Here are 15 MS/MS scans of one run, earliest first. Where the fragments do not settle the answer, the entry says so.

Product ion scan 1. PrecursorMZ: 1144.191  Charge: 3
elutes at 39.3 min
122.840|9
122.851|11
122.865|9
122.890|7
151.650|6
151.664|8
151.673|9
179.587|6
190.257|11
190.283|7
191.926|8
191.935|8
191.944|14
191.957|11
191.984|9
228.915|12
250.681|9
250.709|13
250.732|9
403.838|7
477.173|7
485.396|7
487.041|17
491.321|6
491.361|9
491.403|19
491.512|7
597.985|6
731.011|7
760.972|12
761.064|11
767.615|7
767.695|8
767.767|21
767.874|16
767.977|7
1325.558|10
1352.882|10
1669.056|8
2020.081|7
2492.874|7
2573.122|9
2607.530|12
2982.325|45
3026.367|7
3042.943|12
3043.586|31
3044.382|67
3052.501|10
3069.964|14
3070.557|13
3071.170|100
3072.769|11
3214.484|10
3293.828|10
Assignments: no ion series assigned
Possible identities: no reliable match

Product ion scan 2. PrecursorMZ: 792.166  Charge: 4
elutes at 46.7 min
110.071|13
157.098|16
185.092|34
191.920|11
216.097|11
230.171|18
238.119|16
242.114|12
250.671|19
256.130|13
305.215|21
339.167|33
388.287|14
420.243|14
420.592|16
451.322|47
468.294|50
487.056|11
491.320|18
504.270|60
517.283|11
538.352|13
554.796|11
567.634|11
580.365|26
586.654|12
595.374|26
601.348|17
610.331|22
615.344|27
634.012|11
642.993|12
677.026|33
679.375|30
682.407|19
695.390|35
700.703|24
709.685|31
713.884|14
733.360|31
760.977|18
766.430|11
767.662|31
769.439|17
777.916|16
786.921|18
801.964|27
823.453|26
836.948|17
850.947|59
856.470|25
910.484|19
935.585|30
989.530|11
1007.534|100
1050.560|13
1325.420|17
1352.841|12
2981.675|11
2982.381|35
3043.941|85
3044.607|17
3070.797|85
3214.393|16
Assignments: no ion series assigned
Possible identities: unidentified

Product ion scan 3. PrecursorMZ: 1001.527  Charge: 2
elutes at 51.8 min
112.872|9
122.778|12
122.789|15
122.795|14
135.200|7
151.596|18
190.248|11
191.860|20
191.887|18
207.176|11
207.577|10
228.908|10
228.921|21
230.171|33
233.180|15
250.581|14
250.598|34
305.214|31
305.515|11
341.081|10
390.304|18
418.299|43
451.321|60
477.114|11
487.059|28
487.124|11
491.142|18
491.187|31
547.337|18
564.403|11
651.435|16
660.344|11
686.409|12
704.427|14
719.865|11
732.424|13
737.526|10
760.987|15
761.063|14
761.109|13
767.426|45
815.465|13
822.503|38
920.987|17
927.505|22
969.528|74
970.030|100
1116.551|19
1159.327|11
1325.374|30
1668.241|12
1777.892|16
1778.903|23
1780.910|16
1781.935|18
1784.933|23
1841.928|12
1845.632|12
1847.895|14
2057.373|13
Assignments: 451.321 = y1, 564.403 = y2, 651.435 = y3, 822.503 = y5, 418.299 = b1, 547.337 = b2, 732.424 = b4, 815.465 = b5-CH4SO, 1116.551 = b8-CH4SO, 390.304 = a1, 704.427 = a4, 969.528 = precursor-CH4SO 2+, 305.214 = tag ion, 970.030 = precursor-CH4SO 2+ isotope
Possible identities:
1. [TMTpro]-LEGQM[Oxidation]GEDGNSIK[TMTpro]	95%
Modified residues: a TMTpro tag on the N-terminus, oxidation on M5 and a TMTpro tag on K13
Molecular formula: C71[13C]14H142N18[15N]4O30S
Residues whose order the peaks leave open: G3-Q4, M5-D8, G9-N10

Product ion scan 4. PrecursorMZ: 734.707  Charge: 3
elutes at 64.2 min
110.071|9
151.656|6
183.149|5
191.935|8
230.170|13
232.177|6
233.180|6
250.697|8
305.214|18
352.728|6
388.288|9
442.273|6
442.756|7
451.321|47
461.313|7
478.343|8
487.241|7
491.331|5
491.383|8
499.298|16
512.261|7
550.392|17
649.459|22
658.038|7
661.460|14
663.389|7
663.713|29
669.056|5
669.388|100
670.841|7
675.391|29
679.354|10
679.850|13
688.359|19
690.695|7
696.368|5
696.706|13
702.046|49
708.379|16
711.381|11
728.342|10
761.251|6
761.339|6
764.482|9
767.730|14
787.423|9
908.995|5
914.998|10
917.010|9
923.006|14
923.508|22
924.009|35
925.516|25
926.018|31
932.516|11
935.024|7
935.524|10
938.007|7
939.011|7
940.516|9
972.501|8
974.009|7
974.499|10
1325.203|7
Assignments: 451.321 = y1, 550.392 = y2, 649.459 = y3, 764.482 = y4, 461.313 = b1, 728.342 = b9-H3PO4 2+, 702.046 = precursor-H3PO4 3+, 305.214 = tag ion
Possible identities:
1. [TMTpro]-RS[Phospho]RES[Phospho]LNMDVVK[TMTpro]	70%

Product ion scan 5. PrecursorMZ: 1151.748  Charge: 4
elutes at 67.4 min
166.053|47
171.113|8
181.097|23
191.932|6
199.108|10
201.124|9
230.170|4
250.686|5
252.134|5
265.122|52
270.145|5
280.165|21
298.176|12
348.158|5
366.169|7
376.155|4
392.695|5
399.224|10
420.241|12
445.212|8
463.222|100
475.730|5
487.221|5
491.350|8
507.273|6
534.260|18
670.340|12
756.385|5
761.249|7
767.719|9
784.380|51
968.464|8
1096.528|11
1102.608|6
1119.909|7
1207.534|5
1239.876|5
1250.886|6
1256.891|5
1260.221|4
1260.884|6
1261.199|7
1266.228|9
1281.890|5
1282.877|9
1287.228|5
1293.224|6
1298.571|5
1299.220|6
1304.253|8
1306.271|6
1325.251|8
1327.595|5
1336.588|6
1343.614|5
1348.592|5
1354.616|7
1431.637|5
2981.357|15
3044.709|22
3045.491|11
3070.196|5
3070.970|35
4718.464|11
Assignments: no ion series assigned
Possible identities: unassigned

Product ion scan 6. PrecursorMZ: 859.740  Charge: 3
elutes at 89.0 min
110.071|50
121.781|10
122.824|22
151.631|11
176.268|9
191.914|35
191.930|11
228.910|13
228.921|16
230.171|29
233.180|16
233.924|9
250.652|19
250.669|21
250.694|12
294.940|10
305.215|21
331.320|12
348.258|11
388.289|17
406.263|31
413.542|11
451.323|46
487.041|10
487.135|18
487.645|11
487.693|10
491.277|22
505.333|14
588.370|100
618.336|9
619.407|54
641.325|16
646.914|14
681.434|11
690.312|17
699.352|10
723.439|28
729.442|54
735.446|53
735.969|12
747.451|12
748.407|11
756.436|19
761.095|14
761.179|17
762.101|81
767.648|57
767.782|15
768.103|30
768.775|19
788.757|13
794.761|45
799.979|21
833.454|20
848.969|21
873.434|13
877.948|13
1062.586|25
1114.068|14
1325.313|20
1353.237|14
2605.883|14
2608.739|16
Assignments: no ion series assigned
Possible identities: no reliable match

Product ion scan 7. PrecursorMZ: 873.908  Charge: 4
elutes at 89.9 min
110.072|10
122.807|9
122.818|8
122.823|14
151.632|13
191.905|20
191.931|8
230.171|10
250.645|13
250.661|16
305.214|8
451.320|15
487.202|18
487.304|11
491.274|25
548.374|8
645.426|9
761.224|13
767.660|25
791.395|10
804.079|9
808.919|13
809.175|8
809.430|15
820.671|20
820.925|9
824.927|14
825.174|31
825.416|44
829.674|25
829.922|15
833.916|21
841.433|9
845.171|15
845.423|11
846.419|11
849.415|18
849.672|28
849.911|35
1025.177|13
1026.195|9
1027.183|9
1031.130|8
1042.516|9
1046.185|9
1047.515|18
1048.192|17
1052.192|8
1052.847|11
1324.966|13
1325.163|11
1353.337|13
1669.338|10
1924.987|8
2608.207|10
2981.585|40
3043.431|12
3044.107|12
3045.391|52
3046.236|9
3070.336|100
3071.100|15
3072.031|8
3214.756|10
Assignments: no ion series assigned
Possible identities: unidentified

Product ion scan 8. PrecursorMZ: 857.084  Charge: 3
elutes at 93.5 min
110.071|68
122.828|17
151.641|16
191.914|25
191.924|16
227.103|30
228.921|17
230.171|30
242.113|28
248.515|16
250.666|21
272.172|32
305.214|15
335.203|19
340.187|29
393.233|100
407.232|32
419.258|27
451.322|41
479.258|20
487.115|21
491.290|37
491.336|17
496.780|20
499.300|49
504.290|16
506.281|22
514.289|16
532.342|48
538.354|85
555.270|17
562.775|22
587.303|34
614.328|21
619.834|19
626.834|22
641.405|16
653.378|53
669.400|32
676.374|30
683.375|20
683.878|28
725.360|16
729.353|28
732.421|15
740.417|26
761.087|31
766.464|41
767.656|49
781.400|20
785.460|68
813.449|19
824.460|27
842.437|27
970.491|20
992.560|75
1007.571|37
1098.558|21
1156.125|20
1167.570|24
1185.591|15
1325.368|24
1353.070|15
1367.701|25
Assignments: no ion series assigned
Possible identities: unknown

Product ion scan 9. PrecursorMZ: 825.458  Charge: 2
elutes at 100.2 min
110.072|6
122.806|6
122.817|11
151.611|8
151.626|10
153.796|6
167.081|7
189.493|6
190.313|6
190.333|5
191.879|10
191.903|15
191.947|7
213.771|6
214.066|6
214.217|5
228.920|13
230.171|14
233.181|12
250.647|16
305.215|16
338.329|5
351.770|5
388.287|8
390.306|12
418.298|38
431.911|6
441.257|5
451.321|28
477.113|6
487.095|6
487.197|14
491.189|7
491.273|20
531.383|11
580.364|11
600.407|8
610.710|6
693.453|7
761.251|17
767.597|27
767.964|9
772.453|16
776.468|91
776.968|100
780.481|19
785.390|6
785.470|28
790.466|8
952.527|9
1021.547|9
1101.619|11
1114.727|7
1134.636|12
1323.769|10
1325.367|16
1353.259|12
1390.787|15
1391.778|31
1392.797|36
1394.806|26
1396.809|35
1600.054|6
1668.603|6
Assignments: 451.321 = y1, 580.364 = y2, 693.453 = y3, 780.481 = y4, 952.527 = y6, 418.298 = b1, 531.383 = b2, 1021.547 = y7-H3PO4, 1134.636 = y8-H3PO4, 600.407 = b3-H3PO4, 772.453 = b5-H3PO4, 1101.619 = b8-H3PO4, 390.306 = a1, 776.468 = precursor-H3PO4 2+, 305.215 = tag ion, 776.968 = precursor-H3PO4 2+ isotope
Possible identities:
1. [TMTpro]-LLS[Phospho]GDSIEK[TMTpro]	95%
Modified residues: a TMTpro tag on the N-terminus, phosphorylation on S3 and a TMTpro tag on K9
Molecular formula: C57[13C]14H123N12[15N]4O25P
Species: Mus musculus
Residues whose order the peaks leave open: G4-D5

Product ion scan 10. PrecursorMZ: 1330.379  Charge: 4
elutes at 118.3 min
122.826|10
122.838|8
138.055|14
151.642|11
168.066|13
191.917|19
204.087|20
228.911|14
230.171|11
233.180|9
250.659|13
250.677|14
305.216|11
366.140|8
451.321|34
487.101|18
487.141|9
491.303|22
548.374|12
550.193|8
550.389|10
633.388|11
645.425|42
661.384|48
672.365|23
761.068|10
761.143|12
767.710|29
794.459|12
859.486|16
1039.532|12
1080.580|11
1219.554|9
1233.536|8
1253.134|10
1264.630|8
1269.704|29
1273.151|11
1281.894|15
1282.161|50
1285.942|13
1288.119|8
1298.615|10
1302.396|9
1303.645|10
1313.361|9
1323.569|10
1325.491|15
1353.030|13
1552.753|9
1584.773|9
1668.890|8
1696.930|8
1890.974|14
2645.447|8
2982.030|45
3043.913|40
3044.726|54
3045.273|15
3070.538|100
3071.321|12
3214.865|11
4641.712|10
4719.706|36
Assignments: no ion series assigned
Possible identities: none found

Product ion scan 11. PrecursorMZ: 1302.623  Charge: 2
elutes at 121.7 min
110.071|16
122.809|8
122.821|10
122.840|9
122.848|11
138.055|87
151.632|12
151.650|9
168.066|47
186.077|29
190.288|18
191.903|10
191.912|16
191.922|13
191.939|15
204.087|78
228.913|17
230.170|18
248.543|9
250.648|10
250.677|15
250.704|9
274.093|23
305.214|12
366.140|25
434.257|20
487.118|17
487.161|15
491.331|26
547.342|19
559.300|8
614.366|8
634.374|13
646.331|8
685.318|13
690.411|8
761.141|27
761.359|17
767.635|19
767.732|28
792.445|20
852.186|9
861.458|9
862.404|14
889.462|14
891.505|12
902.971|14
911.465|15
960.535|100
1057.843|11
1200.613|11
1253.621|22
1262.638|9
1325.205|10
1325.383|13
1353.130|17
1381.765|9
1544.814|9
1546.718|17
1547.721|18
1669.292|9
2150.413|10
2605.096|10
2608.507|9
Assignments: no ion series assigned
Possible identities: unassigned

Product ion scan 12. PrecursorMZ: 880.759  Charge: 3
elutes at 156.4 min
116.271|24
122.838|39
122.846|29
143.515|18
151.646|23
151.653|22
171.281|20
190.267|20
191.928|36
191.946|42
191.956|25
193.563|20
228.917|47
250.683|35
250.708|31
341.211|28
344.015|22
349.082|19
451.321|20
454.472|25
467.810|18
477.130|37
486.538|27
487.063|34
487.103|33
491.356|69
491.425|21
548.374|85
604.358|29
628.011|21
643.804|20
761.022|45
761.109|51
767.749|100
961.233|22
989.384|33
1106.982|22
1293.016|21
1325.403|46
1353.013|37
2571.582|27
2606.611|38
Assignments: no ion series assigned
Possible identities: no reliable match

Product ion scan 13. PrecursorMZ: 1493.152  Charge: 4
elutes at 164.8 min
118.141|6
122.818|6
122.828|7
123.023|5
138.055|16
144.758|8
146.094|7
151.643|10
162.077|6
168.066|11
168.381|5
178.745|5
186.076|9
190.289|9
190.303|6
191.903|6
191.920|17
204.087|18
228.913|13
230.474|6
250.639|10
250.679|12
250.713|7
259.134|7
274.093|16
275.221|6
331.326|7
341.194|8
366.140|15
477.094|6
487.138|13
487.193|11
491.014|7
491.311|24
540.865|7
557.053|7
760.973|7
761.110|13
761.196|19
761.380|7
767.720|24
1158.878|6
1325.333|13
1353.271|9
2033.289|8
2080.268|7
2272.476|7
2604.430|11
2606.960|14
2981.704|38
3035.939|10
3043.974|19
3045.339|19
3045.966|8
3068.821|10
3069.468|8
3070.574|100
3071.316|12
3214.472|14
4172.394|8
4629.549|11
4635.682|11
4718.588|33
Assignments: no ion series assigned
Possible identities: no peptide assigned

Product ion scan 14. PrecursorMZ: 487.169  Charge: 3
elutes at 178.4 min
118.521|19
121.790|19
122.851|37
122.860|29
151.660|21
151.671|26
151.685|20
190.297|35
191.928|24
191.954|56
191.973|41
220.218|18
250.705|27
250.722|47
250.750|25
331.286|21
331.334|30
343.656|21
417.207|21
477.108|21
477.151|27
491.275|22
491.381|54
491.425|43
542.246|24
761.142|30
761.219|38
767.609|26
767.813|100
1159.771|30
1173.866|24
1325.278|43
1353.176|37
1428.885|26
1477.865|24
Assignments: no ion series assigned
Possible identities: unknown

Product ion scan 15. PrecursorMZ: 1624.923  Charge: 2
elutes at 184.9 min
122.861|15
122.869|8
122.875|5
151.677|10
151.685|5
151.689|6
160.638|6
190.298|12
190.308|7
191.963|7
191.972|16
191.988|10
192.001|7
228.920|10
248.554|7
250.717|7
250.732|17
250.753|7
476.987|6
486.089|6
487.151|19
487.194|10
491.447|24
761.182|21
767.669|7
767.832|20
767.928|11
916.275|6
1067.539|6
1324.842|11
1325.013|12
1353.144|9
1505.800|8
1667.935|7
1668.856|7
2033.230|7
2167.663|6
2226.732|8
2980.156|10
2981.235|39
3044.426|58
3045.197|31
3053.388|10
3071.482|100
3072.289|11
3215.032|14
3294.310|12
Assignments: no ion series assigned
Possible identities: no peptide assigned

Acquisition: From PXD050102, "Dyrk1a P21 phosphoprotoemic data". The specimen is from Mus musculus. The study characterises knock-in mice carrying a human autism-linked Dyrk1a frameshift mutation (I48K) and tests whether early chronic lithium treatment rescues their phenotypes. Whole-brain phospho-proteomes were compared between wild-type and mutant mice, vehicle- or lithium-treated, at postnatal day 21. Only two fraction runs are deposited, so each run likely holds several conditions. Whole brains snap-frozen, trypsin-digested, fractionated by solid-phase extraction; phosphopeptides enriched by site-specific antibody immunoaffinity (protein A beads); LC-MS/MS on Orbitrap Fusion. The sample: material: whole brain; time: postnatal day 21; extract: phosphopeptide immunoaffinity enrichment. Enzyme: trypsin. Precursors were fragmented using HCD; instrument: Orbitrap Fusion.